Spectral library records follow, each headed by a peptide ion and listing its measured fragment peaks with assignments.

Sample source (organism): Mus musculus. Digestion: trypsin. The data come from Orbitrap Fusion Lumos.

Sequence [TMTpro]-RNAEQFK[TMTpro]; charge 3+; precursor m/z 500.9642
110.071[8.48]
120.080[8.67] <immonium F>
136.071[9.78]
175.118[10.68]
230.170[11.98]
231.112[3.66]
233.180[6.03]
274.185[3.22]
288.182[3.16] <b2(2+)>
305.214[15.52] <intact tag>
323.224[6.77]
388.288[8.31]
419.257[3.44]
444.287[3.06]
451.319[37.60] <y1>
461.315[3.83] <b1>
558.332[14.22] <b2-17>
598.388[20.14] <y2>
629.369[13.95] <b3-17>
661.864[8.46]
670.374[35.79]
709.420[7.79] <y3-17>
726.447[9.34] <y3>
747.444[8.04] <a4>
758.410[9.92] <b4-17>
775.438[18.60] <b4>
806.517[7.90]
825.498[2.94]
836.531[4.02]
840.461[6.28]
846.482[4.50]
875.500[8.42] <a5>
886.468[6.49] <b5-17>
903.496[15.36] <b5>
908.442[3.59]
982.625[20.92]
1000.616[6.17]
1022.570[13.82] <a6>
1033.540[2.94] <b6-17>
1040.568[2.91] <y6>
1050.563[11.16] <b6>
1068.576[18.62]
1108.568[3.48]
1161.582[4.20]
1167.598[3.95]
1178.606[19.19]
1180.606[40.65]
1184.626[14.45]
1186.626[17.60]
1188.632[22.06]
1190.639[28.10]
1196.670[11.29]
1206.597[3.12]
1209.600[10.39]
1212.620[4.90]
1214.622[7.00]
1216.628[5.37]
1218.633[6.59]
1254.686[4.20]
1268.703[5.46]
1271.713[14.88]
1323.716[17.47]
1340.743[100.00]
1368.735[3.29]
Estimated confidence: almost certain

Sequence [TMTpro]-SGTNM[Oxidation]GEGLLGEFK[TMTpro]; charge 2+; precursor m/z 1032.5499
110.912[6.90]
116.707[8.47]
124.357[7.87]
145.124[8.14]
175.119[26.39]
176.324[9.03]
198.076[13.38]
223.066[10.63]
223.875[9.56]
230.170[68.07]
232.176[10.66]
235.351[9.38]
277.219[14.42]
278.105[11.21]
304.163[12.42]
305.214[46.17] <intact tag>
364.252[18.64] <a1>
388.289[19.85]
392.246[31.98] <b1>
415.752[10.84]
434.259[11.07]
449.268[14.83] <b2>
451.320[100.00] <y1>
467.267[11.40]
533.445[11.91]
550.316[18.21] <b3>
598.389[61.57] <y2>
636.365[30.25] <a4>
664.359[41.94] <b4>
727.428[16.41] <y3>
747.391[24.94] <b5-64>
778.205[12.55]
784.452[80.81] <y4>
897.534[55.42] <y5>
933.459[40.62] <b7-64>
957.534[13.73]
990.481[27.03] <b8-64>
992.051[21.83]
1010.617[16.24] <y6>
1015.038[23.52]
1054.476[16.64] <b8>
1067.639[34.47] <y7>
1075.570[26.88]
1103.564[42.53] <b9-64>
1167.566[21.67] <b9>
1216.647[37.89] <b10-64>
1253.700[30.98] <y9>
1273.675[15.91] <b11-64>
1402.715[16.04] <b12-64>
1608.833[13.54]
1828.944[15.52]
1839.950[29.61]
1842.951[19.93]
1843.974[42.02]
1903.936[13.18]
1908.999[22.94]
2000.094[91.75]
Estimated confidence: almost certain

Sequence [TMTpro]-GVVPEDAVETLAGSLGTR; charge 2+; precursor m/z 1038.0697
120.080[5.70]
157.108[3.21] <y1-18>
174.055[5.30]
175.119[34.87] <y1>
196.284[3.41]
225.540[3.05]
230.170[13.95]
271.177[5.50]
276.134[4.14]
305.214[9.42] <intact tag>
334.240[3.70] <a1>
362.098[25.35]
362.236[29.43] <b1>
413.169[4.24] <int(PEDA)>
433.310[18.96] <a2>
446.271[3.74] <y4>
451.320[5.51]
455.229[3.12]
461.305[70.97] <b2>
465.162[3.39]
482.174[4.81]
509.167[20.33]
512.235[5.29] <int(PEDAV)>
527.195[5.38]
532.379[16.02] <a3>
536.302[4.42]
560.373[80.44] <b3>
560.422[2.98]
590.326[5.35] <y6>
620.216[6.75]
623.932[3.54]
637.225[8.02]
661.364[5.10] <y7>
751.311[9.99]
774.453[3.95] <y8>
875.494[20.39] <y9>
878.459[62.36]
894.483[7.52]
895.485[45.63]
901.494[14.57] <b6>
962.359[3.74]
972.529[12.00] <b7>
1004.542[3.97] <y10>
1010.513[6.85]
1016.536[4.60]
1020.491[5.99]
1029.060[5.49] <precursor-18(2+)>
1132.592[3.52]
1156.638[4.60] <y12-18>
1174.643[71.03] <y12>
1289.667[12.11] <y13>
1418.697[4.68]
1497.759[6.34] <y15-18>
1515.766[100.00] <y15>
1614.836[20.08] <y16>
1713.911[5.19] <y17>
1770.927[5.98]
1845.932[5.09]
1900.958[3.71]
1902.992[9.90]
1914.994[14.57]
1918.006[18.17]
1920.008[65.25]
1948.999[3.64]
Estimated confidence: almost certain

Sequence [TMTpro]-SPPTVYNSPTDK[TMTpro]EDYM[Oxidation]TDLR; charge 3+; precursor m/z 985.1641
136.075[6.12] <immonium Y>
138.055[5.55]
175.118[14.93] <y1>
229.129[4.55]
230.170[13.06]
232.176[3.48]
271.176[4.32] <y2-17>
278.150[3.56] <int(PPT-18)>
288.203[100.00] <y2>
296.160[8.27] <int(PPT)>
305.214[15.11] <intact tag>
321.208[9.60]
364.251[14.39] <a1>
367.233[7.46]
374.236[3.43]
391.242[4.91]
392.246[73.58] <b1>
395.228[10.22] <int(PPTV)>
427.298[6.22]
451.319[4.68]
504.280[4.35] <y4>
530.298[3.40]
558.292[3.49] <int(PPTVY)>
669.391[4.69] <b4-18>
672.336[5.20] <int(PPTVYN)>
687.398[14.97] <b4>
745.878[4.92] <y9(2+)>
750.377[34.62] <y6-64>
758.473[3.68] <a5>
759.365[6.56]
761.451[3.38]
768.462[4.24] <b5-18>
786.466[18.47] <b5>
814.376[10.21] <y6>
833.745[4.70]
865.402[6.40] <y7-64>
921.529[5.97] <a6>
929.397[3.55] <y7>
943.484[3.43]
949.528[6.56] <b6>
953.047[3.61]
970.976[4.45]
979.492[4.16] <precursor-17(3+)>
1063.575[5.60] <b7>
1072.494[10.05]
1106.020[5.10]
1138.090[3.70]
1201.092[3.98] <y18-64(2+)>
1204.549[3.34]
1233.092[4.08] <y18(2+)>
1273.604[3.81]
1281.629[3.78] <y19(2+)>
1282.123[10.20] <y19(2+) M+1>
1358.661[7.08]
1397.157[4.03]
1400.185[4.50]
1426.745[18.88] <y9-64>
1739.872[19.93] <y12-64>
2104.006[4.43] <y15-64>
2140.096[6.03] <b14>
2481.218[3.66]
2498.234[21.62] <y19-64>
2728.345[4.54]
2889.476[20.08]
Estimated confidence: almost certain

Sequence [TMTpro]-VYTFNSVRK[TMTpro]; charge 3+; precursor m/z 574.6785
110.071[7.41]
120.081[12.91] <immonium F>
136.076[6.63] <immonium Y>
175.119[19.58]
230.170[34.17]
233.180[12.64]
305.214[35.71] <intact tag>
323.224[7.78]
376.288[8.14] <a1>
379.170[100.00]
381.178[97.73]
384.188[23.80]
388.288[15.96]
404.283[29.11] <b1>
418.299[10.21]
451.237[6.80]
451.320[31.80] <y1>
461.303[4.74]
482.211[9.56]
485.232[5.09]
512.333[5.07]
531.310[8.43]
531.383[5.76]
567.347[13.94] <b2>
578.344[5.70] <y7(2+)>
590.395[17.77] <y2-17>
619.409[12.76]
636.353[4.72] <b8(2+)>
653.396[5.22]
654.415[11.87]
668.394[17.84] <b3>
709.939[4.75]
745.430[6.14]
760.394[6.56]
772.934[4.88]
776.495[5.37] <y4-17>
780.951[26.78]
815.465[10.73] <b4>
987.548[6.17]
988.569[16.91]
1054.630[8.72] <y6>
1134.599[4.89]
1148.706[43.16]
1155.678[10.83] <y7>
1163.620[7.75]
1289.719[27.31]
1318.746[26.36] <y8>
1336.763[5.40]
1383.742[5.10]
1389.755[5.85]
1392.767[5.09]
1394.774[6.98]
1398.802[5.08]
1399.755[21.01]
1401.753[42.38]
1406.803[11.58]
1407.775[32.24]
1429.763[6.20]
1435.769[5.62]
1492.858[5.51]
1545.874[11.95]
1548.877[14.70]
1561.896[92.11]
1678.000[5.80]
Estimated confidence: almost certain

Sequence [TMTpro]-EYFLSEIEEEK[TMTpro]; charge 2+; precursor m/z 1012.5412
110.071[15.60]
111.970[7.72]
113.962[8.22]
117.858[7.24]
118.463[7.41]
120.080[9.70] <immonium F>
121.217[7.46]
122.433[8.78]
136.928[9.01]
148.620[9.18]
174.152[11.05]
175.118[24.74]
184.550[9.94]
194.412[11.17]
227.102[21.59]
230.170[66.94]
232.177[12.61]
305.214[53.76] <intact tag>
317.177[15.00]
319.194[34.45]
388.288[18.53]
406.263[33.57] <a1>
420.242[14.09]
434.257[88.72] <b1>
441.994[12.73]
451.320[100.00] <y1>
505.152[13.65]
567.296[22.02]
569.327[14.73] <a2>
580.362[32.81] <y2>
597.320[68.90] <b2>
680.380[50.49]
692.404[13.28]
709.404[37.01] <y3>
716.395[18.05] <a3>
734.365[26.68]
744.389[80.13] <b3>
793.461[16.43]
797.411[14.44]
820.439[19.07] <y4-18>
838.449[37.04] <y4>
857.473[61.91] <b4>
880.497[18.16]
905.524[18.53]
916.519[17.97]
944.507[37.18] <b5>
951.532[23.97] <y5>
994.554[17.61]
1055.535[19.30] <b6-18>
1073.546[53.52] <b6>
1167.611[35.40] <y7>
1186.628[40.62] <b7>
1280.697[16.20] <y8>
1315.672[36.08] <b8>
1390.703[16.82]
1573.753[18.37] <b10>
1863.948[27.98]
1867.950[25.51]
Estimated confidence: almost certain